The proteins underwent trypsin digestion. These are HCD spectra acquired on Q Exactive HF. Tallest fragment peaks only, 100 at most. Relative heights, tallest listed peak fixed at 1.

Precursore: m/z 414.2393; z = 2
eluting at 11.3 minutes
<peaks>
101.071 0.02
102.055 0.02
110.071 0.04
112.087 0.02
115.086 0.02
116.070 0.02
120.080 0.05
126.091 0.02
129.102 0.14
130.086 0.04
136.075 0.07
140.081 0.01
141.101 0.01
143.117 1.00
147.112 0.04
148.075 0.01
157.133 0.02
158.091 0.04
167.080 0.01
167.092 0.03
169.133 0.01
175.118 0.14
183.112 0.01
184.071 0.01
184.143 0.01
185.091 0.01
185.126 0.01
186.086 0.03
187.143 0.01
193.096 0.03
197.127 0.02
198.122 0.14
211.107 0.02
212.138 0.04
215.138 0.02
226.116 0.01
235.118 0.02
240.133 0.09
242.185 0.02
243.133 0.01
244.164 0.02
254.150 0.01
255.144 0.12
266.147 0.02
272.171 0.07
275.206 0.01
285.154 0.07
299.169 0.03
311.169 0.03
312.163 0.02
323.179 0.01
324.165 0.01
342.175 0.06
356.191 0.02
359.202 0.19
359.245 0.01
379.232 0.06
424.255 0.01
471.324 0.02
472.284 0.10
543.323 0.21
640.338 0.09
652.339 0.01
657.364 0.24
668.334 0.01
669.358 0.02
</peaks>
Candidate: [Carbamidomethyl]-LNAISPR
Certainty: fairly confident
Modifications: carbamidomethylation on the N-terminus
Chemical formula: C35H62N12O11
Calculated monoisotopic mass: 826.4661 Da
Error: -2.5 ppm
Intensity explained: 65%
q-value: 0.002
Precursor neutral mass: 826.464 Da
Residues whose order the peaks leave open: none
Matched peaks: 112.087 is immonium R-NH3 | 143.117 is a1 | 157.133 is internal AI-CO | 158.091 is y1-NH3 | 167.080 is internal SP-H2O | 175.118 is y1 | 185.091 is internal SP | 185.126 is internal AI | 186.086 is internal NA | 255.144 is y2-NH3 | 272.171 is y2 | 285.154 is b2 | 299.169 is internal NAI | 342.175 is y3-NH3 | 356.191 is b3 | 359.202 is y3 | 472.284 is y4 | 543.323 is y5 | 640.338 is y6-NH3 | 657.364 is y6